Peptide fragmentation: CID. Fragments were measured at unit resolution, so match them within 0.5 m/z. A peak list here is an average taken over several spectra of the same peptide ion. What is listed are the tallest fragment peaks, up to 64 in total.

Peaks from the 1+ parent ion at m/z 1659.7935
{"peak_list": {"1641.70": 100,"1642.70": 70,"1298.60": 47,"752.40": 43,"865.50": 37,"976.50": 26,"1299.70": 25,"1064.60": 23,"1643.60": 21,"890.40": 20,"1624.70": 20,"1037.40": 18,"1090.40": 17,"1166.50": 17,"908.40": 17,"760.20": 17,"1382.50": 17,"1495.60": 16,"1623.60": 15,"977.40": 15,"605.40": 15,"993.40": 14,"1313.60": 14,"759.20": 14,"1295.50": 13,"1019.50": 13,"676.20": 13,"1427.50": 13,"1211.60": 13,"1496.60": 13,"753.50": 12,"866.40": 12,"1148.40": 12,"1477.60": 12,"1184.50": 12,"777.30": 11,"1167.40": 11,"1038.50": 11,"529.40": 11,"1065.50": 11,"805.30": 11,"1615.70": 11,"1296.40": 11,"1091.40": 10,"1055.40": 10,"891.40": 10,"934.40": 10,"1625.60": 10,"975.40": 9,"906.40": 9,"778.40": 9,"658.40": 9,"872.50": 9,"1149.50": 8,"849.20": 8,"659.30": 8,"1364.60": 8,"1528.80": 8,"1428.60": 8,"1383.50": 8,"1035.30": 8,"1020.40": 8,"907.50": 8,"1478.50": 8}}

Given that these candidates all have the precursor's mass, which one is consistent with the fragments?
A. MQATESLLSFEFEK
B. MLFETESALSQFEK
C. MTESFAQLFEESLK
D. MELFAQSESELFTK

Final answer: C, MTESFAQLFEESLK. For the b and y ions, the match counts are 1 for A, 2 for B, 13 for C and 1 for D.

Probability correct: 99%
Identified fragments:
- y5, 605.40
- y6 +F, 752.40
- y7 +L, 865.50
- y9 +AQ, 1064.60
- y10 +F, 1211.60
- y11 +S, 1298.60
- y13 +TE, 1528.80
- b8, 908.40
- b10 +FE, 1184.50
- b11 +E, 1313.60
- y8-NH3, 976.50
- b7-H2O, 777.30
- b8-H2O, 890.40
- b9-H2O, 1037.40
- b10-H2O, 1166.50
- b11-H2O, 1295.50
- b13-H2O, 1495.60
- parent-H2O, 1641.70
- y6 13C, 753.50
- y7 13C, 866.40
- b8-H2O 13C, 891.40
- y8-NH3 13C, 977.40
- b9-H2O 13C, 1038.50
- y9 13C, 1065.50
- b10-H2O 13C, 1167.40
- b11-H2O 13C, 1296.40
- y11 13C, 1299.70
- b13-H2O 13C, 1496.60